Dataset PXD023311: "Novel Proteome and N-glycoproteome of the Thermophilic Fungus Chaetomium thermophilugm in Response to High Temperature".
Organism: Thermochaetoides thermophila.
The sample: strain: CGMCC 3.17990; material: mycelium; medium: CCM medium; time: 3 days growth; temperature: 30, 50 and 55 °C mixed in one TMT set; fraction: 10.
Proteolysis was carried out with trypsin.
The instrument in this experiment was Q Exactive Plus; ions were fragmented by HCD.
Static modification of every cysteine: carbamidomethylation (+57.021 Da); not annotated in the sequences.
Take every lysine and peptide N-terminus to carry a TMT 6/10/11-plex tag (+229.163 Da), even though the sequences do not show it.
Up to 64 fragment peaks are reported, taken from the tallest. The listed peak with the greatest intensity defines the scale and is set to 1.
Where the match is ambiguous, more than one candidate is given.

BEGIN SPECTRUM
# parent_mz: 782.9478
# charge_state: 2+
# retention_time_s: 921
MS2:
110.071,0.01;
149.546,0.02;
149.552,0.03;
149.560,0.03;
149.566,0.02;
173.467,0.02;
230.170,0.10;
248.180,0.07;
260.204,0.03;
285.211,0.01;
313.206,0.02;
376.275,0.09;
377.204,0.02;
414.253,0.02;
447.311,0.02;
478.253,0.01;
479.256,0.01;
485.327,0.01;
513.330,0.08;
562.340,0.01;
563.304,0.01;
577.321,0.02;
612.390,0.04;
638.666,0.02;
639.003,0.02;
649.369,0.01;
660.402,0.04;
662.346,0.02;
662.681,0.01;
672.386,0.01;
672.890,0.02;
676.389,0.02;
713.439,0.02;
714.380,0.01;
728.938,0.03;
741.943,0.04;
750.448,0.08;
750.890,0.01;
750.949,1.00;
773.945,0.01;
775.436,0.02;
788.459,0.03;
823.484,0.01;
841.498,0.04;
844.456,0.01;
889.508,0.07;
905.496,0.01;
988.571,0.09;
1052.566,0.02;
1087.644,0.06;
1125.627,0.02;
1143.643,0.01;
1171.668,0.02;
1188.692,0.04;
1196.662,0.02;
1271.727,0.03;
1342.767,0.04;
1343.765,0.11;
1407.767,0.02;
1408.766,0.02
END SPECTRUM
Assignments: Imm-H = 110.07, whole tag = 230.17, y1 = 376.28, b1 = 377.20, b2-64 = 414.25, b2 = 478.25, y2 = 513.33, b3 = 577.32, b4-64 = 612.39, y3 = 660.40, b4 = 676.39, b5-64 = 713.44, p-64^2 = 750.95, p-18^2 = 773.95, y4 = 788.46, b6-64 = 841.50, y5 = 889.51, b6 = 905.50, y6 = 988.57, b7 = 1052.57, y7 = 1087.64, b8-64 = 1125.63, y8-17 = 1171.67, y8 = 1188.69
Candidate sequences: {"M(ox)TVVTQFHK": 0.99}
Mods: oxidation on M1
Organism: Chaetomium thermophilum
Precursor neutral mass: 1563.881 Da